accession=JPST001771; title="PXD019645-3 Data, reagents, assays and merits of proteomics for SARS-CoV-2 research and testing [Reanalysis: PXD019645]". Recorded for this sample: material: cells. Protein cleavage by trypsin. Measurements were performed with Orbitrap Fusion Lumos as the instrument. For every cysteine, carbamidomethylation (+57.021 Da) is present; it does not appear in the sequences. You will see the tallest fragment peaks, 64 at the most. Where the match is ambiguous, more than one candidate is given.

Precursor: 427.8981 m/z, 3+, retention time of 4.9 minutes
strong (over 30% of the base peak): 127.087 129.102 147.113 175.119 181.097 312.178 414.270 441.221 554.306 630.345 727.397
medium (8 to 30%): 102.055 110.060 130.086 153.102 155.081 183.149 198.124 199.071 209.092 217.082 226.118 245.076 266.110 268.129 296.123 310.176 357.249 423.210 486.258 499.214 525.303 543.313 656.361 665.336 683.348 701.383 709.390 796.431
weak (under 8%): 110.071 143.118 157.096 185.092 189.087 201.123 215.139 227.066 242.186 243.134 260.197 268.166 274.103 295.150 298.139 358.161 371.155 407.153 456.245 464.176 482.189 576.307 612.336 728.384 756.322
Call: LKEDLEIEHR 98%
Formula: C55H92N16O19
Monoisotopic mass: 1280.6725 Da
Precursor mass error: +0.0 ppm
Explained intensity: 25%
Cleavages seen: 7 of 9
Observed mass: 1280.672 Da
Stretches of unproven order: L1-K2, E3-D4
Ion assignments:
102.055: imm. E
110.071: imm. H
175.119: y1
242.186: b2
295.150: y2-NH3
312.178: y2
358.161: internal EDL
423.210: y3-H2O
441.221: y3
486.258: b4
554.306: y4
665.336: y5-H2O
683.348: y5
728.384: b6
796.431: y6